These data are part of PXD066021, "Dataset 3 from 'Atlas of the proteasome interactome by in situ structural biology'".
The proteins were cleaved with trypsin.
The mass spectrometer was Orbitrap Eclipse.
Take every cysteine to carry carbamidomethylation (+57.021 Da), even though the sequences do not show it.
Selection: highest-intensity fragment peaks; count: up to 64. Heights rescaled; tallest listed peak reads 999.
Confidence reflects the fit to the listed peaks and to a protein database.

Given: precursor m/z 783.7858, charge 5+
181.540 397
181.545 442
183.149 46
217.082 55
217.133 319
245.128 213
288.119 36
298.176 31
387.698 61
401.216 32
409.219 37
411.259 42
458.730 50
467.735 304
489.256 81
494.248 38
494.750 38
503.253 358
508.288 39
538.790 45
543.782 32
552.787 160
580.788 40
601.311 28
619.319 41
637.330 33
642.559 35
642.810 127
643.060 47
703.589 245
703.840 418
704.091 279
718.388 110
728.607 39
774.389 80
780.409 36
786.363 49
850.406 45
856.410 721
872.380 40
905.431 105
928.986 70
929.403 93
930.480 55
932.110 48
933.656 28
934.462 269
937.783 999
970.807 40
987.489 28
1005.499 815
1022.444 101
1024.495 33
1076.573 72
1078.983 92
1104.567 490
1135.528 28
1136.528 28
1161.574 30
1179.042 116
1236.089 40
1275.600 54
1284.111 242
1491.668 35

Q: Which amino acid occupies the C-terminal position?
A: Arginine, written R.

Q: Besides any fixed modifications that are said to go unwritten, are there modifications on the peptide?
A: None to report.

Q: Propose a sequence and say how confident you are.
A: VREFSVTDAVPFPISLIWNHDSEDTEGVHEVFSR
Confidence: 99%

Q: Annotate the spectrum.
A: y3 409.22 | y4 508.29 | y5 637.33 | y6 774.39 | y6++ 387.70 | y8 930.48 | y10++ 580.79 | y11 1275.60 | y13 1491.67 | y15++ 872.38 | y16++ 929.40 | y17++ 1022.44 | y18++ 1078.98 | y19++ 1135.53 | y20++ 1179.04 | y20+++ 786.36 | y22++ 1284.11 | y22+++ 856.41 | y23+++ 905.43 | y24+++ 937.78 | y25+++ 970.81 | b5 619.32 | b6 718.39 | b8 934.46 | b8++ 467.74 | b9 1005.50 | b9++ 503.25 | b10 1104.57 | b10++ 552.79 | b11++ 601.31 | b7-H2O++ 401.22 | b8-H2O++ 458.73 | b9-H2O 987.49 | b9-H2O++ 494.25 | b10-H2O++ 543.78 | a10 1076.57 | int(TD) 217.08 | int(PF-CO) 217.13 | int(PF) 245.13 | int(TDA) 288.12 | int(PIS) 298.18 | int(PISL) 411.26 | b9-H2O++ 13C 494.75

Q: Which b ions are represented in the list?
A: b5, b6, b8, b9, b10 and b11.

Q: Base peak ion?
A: m/z 937.783 represents y24+++, namely the last 24 residues (PFPISLIWNHDSEDTEGVHEVFSR), charge 3+.

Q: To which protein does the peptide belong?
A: Heat shock protein 105 kDa (HSPH1, Q92598), residues 389 to 422.